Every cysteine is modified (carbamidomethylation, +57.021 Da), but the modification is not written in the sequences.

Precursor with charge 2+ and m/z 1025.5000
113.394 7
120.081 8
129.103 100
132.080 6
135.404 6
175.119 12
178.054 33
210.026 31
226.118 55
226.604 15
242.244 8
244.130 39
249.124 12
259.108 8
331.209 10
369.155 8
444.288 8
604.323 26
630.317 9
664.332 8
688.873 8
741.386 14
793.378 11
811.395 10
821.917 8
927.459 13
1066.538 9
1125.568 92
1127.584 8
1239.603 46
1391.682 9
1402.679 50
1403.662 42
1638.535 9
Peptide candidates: {"EFDKKYNPTWHCIVGR": "99%"}
Modified residues: only the fixed ones | Formula: C93H136N26O25S | Calculated monoisotopic mass: 2048.9891 Da | Intensity explained: 50%
Fragment matches:
113.394 7 ?
120.081 8 Imm-F
129.103 100 ?
132.080 6 ?
135.404 6 ?
175.119 12 y1
178.054 33 ?
210.026 31 ?
226.118 55 ?
226.604 15 ?
242.244 8 ?
244.130 39 internal DK
249.124 12 a2
259.108 8 b2-H2O
331.209 10 y3
369.155 8 ?
444.288 8 y4
604.323 26 y5
630.317 9 b5-H2O
664.332 8 ?
688.873 8 ?
741.386 14 y6
793.378 11 b6-H2O
811.395 10 b6
821.917 8 ?
927.459 13 y7
1066.538 9 ?
1125.568 92 y9
1127.584 8 ?
1239.603 46 y10
1391.682 9 ?
1402.679 50 y11
1403.662 42 ?
1638.535 9 ?

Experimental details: Material from Homo sapiens was analysed. Recorded for this sample: material: ejaculated spermatozoa. Enzymatic digestion was performed using trypsin. The data were collected using HCD fragmentation.